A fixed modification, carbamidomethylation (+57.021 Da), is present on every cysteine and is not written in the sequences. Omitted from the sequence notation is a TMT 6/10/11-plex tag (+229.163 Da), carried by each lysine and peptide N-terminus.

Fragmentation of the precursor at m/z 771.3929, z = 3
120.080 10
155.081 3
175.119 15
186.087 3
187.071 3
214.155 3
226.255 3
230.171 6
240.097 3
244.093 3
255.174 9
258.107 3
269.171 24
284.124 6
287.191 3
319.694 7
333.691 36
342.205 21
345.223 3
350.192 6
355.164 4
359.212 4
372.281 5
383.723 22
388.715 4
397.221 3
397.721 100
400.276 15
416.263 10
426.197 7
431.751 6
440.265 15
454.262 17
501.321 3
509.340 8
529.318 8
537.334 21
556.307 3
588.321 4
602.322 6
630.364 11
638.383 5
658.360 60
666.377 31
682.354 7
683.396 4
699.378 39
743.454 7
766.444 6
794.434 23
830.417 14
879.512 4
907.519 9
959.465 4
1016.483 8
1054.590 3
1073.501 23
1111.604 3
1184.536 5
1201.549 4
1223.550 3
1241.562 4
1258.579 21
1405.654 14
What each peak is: b5^2 397.721; y7 699.378; b4^2 333.691; b4 666.377; b3^2 269.171; y11 1073.501; b5 794.434; b3 537.334; y13 1258.579; b6^2 454.262; b2 400.276; y1 175.119; y8 830.417; y14 1405.654; immonium F 120.080; y4 416.263; b6 907.519; y10 1016.483; a3 509.340; y7-NH3 682.354; int(PGEAA) 426.197; whole tag 230.171; a5 766.444; y6 602.322; int(PGE) 284.124; y7^2 350.192; y12-NH3 1184.536; a4 638.383; a2 372.281; y9 959.465; y13-NH3 1241.562; b5-H2O^2 388.715; b7 1054.590; int(PG) 155.081; int(GE) 187.071; int(EQ) 258.107; int(EQ-H2O) 240.097; int(GQ) 186.087; b8 1111.604; y3 345.223; int(GGE) 244.093; b8^2 556.307; b1 287.191
Shortlist: {"GLHEQIFGQGGEMPGEAAVR": "99%"}
Modified residues: only the fixed ones | Mass error: -0.6 ppm | Bonds covered: 17 of 19 | Protein: DNA polymerase subunit gamma-1 (POLG, P54098) | Location: 82-101 | Species: Homo sapiens | Measured neutral mass: 2311.157 Da | Residues the ladder does not order: G15-E16, A18-V19

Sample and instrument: The biological source of the sample is Homo sapiens. The sample: strain: SaOS-2; material: osteosarcoma cells; tmt mix: MST4 overexpression and empty vector control, three replicates each. The protease used was trypsin. The measurements used Orbitrap Fusion as the mass spectrometer and HCD for fragmentation.